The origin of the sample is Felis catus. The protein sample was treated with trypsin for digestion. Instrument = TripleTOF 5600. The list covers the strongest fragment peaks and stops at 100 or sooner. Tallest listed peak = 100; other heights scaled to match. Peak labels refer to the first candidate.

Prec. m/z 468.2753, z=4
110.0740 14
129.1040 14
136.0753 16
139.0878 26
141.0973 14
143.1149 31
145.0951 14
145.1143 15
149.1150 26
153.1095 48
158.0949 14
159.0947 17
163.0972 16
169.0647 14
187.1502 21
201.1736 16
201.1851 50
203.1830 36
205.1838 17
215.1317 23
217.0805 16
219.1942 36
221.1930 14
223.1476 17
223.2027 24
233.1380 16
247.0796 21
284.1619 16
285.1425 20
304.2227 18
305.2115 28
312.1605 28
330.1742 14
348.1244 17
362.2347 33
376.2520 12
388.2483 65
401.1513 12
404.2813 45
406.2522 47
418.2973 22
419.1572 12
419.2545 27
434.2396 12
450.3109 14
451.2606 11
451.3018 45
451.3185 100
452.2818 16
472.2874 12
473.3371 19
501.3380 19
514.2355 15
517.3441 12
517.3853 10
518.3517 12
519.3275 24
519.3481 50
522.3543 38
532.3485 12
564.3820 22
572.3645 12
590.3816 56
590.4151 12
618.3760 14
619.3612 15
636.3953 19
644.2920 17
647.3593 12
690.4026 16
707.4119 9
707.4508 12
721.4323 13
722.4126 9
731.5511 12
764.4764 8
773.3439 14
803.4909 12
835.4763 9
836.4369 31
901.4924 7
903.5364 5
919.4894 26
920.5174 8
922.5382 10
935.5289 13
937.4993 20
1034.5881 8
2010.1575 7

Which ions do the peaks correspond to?
y1: 451.3185
y2: 522.3543
y3: 636.3953
b1: 406.2522
b2: 519.3481
b3: 590.3816
b4: 721.4323
b5: 836.4369
b6: 937.4993
y3-NH3: 619.3612
y4-NH3: 690.4026
y5-NH3: 803.4909
b2-H2O: 501.3380
b3-H2O: 572.3645
b6-H2O: 919.4894
int. MDT: 348.1244
int. AMDT: 419.1572
cleaved tag: 305.2115

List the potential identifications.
{"(itraq8)-TLAMDTILANAK(itraq8)": "firm"}

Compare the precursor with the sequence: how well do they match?
Expected m/z 468.2786; deviation -7.2 ppm.

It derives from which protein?
Glucosamine-6-phosphate isomerase (GNPDA2, A0ABI7XUD9), residues 161 to 172.

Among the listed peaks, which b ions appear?
b1, b2, b3, b4, b5 and b6.

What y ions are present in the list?
y1, y2 and y3.